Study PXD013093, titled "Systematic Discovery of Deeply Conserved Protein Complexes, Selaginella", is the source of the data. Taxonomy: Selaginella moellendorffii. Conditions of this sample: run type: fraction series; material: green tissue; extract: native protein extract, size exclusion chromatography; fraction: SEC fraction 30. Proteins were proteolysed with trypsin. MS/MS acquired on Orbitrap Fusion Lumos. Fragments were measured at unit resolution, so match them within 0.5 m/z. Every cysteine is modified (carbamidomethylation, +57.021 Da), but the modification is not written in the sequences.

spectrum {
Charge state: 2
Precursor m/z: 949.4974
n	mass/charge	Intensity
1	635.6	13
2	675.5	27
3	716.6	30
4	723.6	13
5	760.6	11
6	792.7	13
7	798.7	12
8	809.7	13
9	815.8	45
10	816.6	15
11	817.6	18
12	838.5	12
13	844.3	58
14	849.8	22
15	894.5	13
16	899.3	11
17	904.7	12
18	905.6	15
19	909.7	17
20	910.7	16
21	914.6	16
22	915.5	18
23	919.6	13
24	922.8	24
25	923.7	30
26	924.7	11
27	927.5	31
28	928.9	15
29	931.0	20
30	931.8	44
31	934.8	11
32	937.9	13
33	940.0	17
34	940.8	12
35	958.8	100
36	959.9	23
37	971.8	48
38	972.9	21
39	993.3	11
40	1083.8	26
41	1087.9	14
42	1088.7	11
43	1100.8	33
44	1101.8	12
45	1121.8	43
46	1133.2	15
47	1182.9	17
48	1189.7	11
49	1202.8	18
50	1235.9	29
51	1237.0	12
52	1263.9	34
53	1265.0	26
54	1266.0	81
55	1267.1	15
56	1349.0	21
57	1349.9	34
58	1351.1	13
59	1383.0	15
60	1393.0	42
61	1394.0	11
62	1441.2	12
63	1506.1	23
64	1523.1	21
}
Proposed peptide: TYQIEYEGVVNLISAAK - high
Theoretical neutral mass: 1896.9833 Da
Precursor error: -1.6 ppm
Order taken from the database: Y2-Q3, G8-V9, N11-I13, S14-K17
Identified fragments:
ion	m/z
y7	716.6
y8	815.8
y10	971.8
y11	1100.8
y12	1263.9
y13	1393.0
y14	1506.1
y16++	899.3
b5	635.6
b7	927.5
b9	1083.8
b10	1182.9
b13	1523.1
b7-H2O	909.7
b6 or y8-NH3	798.7
y10 13C	972.9
y11 13C	1101.8
y12 13C	1265.0
y13 13C	1394.0